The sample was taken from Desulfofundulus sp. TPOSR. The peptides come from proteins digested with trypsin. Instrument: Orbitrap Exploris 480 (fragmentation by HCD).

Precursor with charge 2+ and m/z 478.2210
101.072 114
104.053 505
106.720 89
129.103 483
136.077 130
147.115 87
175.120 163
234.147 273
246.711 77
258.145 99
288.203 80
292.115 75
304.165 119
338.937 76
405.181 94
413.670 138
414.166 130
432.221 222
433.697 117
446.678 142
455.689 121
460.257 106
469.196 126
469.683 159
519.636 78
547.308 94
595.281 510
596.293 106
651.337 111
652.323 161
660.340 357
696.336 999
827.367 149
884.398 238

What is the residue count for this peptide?
The peptide is 8 residues long.

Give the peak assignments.
- y1 +R, 175.12
- y2 +E, 304.17
- y3 +Q, 432.22
- y4 +Y, 595.28
- y5 +T, 696.34
- y6 +M, 827.37
- y7 +G, 884.40
- y6-H2O 2+, 405.18
- y7-H2O 2+, 433.70
- a2, 101.07
- immonium M, 104.05
- immonium Y, 136.08

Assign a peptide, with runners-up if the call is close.
AGMTYQER
Probability correct: 99%